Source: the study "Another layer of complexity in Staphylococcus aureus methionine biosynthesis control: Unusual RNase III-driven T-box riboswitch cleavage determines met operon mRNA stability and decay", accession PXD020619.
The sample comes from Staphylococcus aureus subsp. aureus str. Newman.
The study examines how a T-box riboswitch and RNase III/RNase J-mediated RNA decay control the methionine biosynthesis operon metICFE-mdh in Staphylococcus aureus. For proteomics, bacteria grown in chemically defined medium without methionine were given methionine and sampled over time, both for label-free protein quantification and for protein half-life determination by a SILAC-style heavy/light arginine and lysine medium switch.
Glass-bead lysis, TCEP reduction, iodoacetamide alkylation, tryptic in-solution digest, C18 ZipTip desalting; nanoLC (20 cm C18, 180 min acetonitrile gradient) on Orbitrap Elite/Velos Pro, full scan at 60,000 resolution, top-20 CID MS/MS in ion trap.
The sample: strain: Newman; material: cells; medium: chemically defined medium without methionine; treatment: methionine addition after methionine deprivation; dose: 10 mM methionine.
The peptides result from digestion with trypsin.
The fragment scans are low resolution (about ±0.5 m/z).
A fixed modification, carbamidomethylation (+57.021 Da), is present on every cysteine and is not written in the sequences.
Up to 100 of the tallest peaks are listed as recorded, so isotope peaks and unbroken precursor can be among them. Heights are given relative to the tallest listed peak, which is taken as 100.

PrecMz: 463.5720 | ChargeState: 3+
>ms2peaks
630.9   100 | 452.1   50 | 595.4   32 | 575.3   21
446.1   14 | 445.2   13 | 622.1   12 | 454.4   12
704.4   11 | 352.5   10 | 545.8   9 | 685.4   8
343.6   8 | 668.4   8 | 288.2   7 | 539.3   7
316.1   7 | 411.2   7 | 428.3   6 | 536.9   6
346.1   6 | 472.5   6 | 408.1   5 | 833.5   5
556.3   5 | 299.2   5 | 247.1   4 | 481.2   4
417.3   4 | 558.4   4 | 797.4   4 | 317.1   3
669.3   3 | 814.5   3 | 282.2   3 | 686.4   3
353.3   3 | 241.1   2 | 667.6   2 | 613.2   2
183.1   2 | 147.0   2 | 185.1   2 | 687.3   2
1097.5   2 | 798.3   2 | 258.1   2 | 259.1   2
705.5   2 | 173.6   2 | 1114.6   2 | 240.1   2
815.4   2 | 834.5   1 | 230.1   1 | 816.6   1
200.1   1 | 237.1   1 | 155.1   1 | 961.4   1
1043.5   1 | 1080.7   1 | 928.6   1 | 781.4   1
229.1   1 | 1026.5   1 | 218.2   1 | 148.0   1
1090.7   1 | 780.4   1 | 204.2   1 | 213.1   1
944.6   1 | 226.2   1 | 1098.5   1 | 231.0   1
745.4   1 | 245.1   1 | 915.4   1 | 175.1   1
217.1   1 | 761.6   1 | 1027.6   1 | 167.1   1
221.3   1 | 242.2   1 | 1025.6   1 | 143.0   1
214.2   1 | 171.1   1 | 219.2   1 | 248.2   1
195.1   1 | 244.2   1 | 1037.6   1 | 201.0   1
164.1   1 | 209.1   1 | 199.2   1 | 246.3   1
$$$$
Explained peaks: 147.0 y_1 +K | 346.1 y_3 +AK | 575.3 y_5 +ND | 288.2 y_5²⁺ | 704.4 y_6 +E | 352.5 y_6²⁺ | 833.5 y_7 +E | 417.3 y_7²⁺ | 481.2 y_8²⁺ +Q | 545.8 y_9²⁺ +E | 595.4 y_10²⁺ +V | 630.9 y_11²⁺ +A | 299.2 b_3 +KAV | 428.3 b_4 +E | 556.3 b_5 +Q | 685.4 b_6 +E | 814.5 b_7 +E | 536.9 y_9-H2O²⁺ | 183.1 b_2-NH3 | 282.2 b_3-NH3 | 411.2 b_4-NH3 | 539.3 b_5-NH3 | 668.4 b_6-NH3 | 797.4 b_7-NH3 | 622.1 b_11²⁺ or y_11-H2O²⁺ | 669.3 b_6-NH3 isotope | 705.5 y_6 isotope | 798.3 b_7-NH3 isotope | 815.4 b_7 isotope | 834.5 y_7 isotope
Putative peptide: KAVEQEENDAKK
Est. probability: 99%
Chemical formula: C57H97N17O23
Error: -0.1 ppm
Intensity explained: 62%
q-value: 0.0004
Protein: Small ribosomal subunit protein bS1 (rpsA, Q99U14)
Organism: Staphylococcus aureus